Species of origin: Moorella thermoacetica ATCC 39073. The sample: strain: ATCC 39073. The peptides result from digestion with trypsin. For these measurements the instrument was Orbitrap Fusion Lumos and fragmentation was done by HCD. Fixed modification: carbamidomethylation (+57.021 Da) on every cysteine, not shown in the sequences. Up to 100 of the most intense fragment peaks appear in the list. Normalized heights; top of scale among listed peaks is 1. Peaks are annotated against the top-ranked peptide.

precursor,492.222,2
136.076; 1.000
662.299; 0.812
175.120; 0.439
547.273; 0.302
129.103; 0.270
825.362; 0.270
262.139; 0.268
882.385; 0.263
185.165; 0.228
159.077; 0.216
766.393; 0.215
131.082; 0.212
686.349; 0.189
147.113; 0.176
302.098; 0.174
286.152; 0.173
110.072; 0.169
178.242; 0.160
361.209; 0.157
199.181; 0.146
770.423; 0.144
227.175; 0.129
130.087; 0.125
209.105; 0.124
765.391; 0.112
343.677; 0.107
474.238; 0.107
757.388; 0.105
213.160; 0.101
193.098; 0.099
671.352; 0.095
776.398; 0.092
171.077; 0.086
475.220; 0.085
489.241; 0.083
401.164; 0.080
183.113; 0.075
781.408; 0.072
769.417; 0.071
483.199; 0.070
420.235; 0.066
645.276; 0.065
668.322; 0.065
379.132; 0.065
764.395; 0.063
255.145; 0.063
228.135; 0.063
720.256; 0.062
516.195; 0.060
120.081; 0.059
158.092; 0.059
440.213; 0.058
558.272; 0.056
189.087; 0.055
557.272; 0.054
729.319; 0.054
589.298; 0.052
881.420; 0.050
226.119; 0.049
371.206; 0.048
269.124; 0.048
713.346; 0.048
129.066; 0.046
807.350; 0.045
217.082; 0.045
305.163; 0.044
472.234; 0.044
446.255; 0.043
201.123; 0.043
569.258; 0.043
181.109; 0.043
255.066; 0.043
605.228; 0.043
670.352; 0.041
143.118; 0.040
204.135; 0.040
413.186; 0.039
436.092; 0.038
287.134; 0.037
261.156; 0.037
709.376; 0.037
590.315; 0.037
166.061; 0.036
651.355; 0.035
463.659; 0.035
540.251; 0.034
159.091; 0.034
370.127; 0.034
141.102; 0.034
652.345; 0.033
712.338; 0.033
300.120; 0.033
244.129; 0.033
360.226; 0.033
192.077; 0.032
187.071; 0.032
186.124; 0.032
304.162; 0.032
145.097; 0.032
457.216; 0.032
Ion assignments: {"y1": 147.11, "y2": 262.14, "y3": 361.21, "y5": 547.27, "y6": 662.30, "y7": 825.36, "y7(2+)": 413.19, "y8": 882.39, "b2": 159.08, "y1-H2O": 129.10, "y1-NH3": 130.09, "y2-H2O": 244.13, "y6-NH3": 645.28, "y7-H2O": 807.35, "a2": 131.08, "internal N(deam)GE": 302.10, "internal N(deam)GEV": 401.16, "imm(Y)": 136.08}
Potential peptides:
* TGYN(deam)GEVDK - 99%
Molecular formula: C41H62N10O18; Intensity explained: 43%; Bond coverage: 7 of 8; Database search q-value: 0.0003; Residues the ladder does not order: G5-E6